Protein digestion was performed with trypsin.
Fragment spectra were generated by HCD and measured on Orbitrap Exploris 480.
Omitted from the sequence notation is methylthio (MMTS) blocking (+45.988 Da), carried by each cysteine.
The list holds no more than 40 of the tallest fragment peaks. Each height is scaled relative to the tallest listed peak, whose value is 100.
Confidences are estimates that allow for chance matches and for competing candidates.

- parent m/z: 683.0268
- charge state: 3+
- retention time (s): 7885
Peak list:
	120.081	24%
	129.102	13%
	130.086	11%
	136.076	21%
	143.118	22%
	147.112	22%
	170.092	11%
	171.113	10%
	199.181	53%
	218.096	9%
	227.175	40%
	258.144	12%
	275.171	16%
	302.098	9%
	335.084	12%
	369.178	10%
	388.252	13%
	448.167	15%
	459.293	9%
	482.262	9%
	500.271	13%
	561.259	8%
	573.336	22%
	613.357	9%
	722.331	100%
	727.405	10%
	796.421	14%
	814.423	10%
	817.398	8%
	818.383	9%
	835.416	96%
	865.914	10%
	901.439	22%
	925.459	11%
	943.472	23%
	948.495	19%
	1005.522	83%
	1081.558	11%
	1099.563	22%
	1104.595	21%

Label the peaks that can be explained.
y1-H2O at 129.102 | y1-NH3 at 130.086 | int. GI-CO at 143.118 | y1 at 147.112 | int. GI at 171.113 | a2 at 199.181 | b2 at 227.175 | y2-NH3 at 258.144 | y2 at 275.171 | int. CNA at 335.084 | y3 at 388.252 | int. LCNA at 448.167 | y4 at 459.293 | b5-H2O at 482.262 | b5 at 500.271 | y5 at 573.336 | b6 at 613.357 | y6 at 722.331 | b7 at 727.405 | b8-H2O at 796.421 | b8 at 814.423 | y7-NH3 at 818.383 | y7 at 835.416 | b9-H2O at 925.459 | b9 at 943.472 | y8 at 948.495 | y9 at 1005.522 | b11-H2O at 1081.558 | b11 at 1099.563 | y10 at 1104.595

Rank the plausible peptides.
ILADSINSEVGILCNALQK (99%)